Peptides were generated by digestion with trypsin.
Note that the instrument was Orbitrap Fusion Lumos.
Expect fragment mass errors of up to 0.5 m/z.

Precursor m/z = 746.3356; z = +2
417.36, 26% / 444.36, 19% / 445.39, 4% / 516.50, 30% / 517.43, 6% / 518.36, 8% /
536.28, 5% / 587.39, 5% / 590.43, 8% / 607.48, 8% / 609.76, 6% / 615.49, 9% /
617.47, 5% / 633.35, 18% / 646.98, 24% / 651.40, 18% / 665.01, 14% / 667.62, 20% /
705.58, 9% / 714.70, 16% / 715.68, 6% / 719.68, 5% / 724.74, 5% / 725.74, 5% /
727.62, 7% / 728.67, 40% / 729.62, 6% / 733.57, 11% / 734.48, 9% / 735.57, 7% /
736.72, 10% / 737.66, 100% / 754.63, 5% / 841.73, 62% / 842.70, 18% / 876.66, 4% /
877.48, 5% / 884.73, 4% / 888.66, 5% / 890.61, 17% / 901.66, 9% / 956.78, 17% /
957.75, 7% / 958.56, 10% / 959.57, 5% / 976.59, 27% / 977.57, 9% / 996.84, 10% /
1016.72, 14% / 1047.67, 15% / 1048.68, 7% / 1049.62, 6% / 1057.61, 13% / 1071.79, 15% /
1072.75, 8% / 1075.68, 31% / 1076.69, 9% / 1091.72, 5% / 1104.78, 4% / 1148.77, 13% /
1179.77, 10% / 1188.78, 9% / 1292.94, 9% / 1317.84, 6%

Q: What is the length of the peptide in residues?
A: The peptide is 13 residues long.

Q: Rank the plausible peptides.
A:
1. GTDM[Oxidation]DDPEVVLER (confidence 99%)

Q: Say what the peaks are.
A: 417.36 (y3); 516.50 (y4); 517.43 (y4 iso1); 518.36 (b5-H2O); 615.49 (y5); 633.35 (b6-H2O); 651.40 (b6); 667.62 (y11++); 727.62 (y6-NH3); 737.66 (prec-H2O++); 841.73 (y7); 842.70 (y7 iso1); 877.48 (b8); 956.78 (y8); 957.75 (y8 iso1); 958.56 (b9-H2O); 976.59 (b9); 977.57 (b9 iso1); 1047.67 (a10); 1057.61 (b10-H2O); 1071.79 (y9); 1072.75 (y9 iso1); 1075.68 (b10); 1076.69 (b10 iso1); 1188.78 (b11); 1317.84 (b12)